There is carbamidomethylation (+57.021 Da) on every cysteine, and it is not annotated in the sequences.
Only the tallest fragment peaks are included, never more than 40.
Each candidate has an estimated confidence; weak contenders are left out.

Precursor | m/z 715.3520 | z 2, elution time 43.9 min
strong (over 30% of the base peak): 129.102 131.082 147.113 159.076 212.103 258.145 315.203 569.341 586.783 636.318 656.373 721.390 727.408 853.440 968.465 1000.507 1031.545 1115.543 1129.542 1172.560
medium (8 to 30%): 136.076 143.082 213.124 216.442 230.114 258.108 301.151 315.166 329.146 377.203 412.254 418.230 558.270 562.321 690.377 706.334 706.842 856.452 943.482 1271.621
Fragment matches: y5 (569.341), y13 2+ (636.318), y10 (1000.507), b2 (159.076), y6 (656.373), y7 (727.408), y11 (1129.542), b3-H2O (212.103), a2 (131.082), b3 (230.114), y8 (856.452), b4 (301.151), y9 (943.482), p-NH3 2+ (706.842), int(AEG) (258.108), int(AAEG) (329.146), y13 (1271.621), int(AA) (143.082)
Proposed peptide: ASAAEGSEASPPSLR
Confidence: 0.99
Other contenders: -
Molecular formula: C58H96N18O24; Error: +3.5 ppm; Bond coverage: 9 of 14; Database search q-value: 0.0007; Precursor neutral mass: 1428.689 Da; Stretches of unproven order: A1-S2, P11-R15
Likely interfering peptide: SAVGFDYQGKTEK, charge 2, m/z 715.35; its peaks: y1 (147.113), b3 (258.145), b4 (315.166), y3 (377.203), y5 (562.321), y6 (690.377), y7 (853.440), y8 (968.465), y9 (1115.543), y10 (1172.560)

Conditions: The sample was taken from Mus musculus. MTBE/MeOH/NH4Cl extraction; protein pellet lysed in urea, reduced, alkylated, trypsin digested, C18 desalted; nanoLC Q Exactive HF-X, DDA, positive mode. Experimental condition: genotype: wild type; health: healthy. Proteolytic enzyme: trypsin. Note that the data were acquired on Q Exactive HF-X with HCD fragmentation.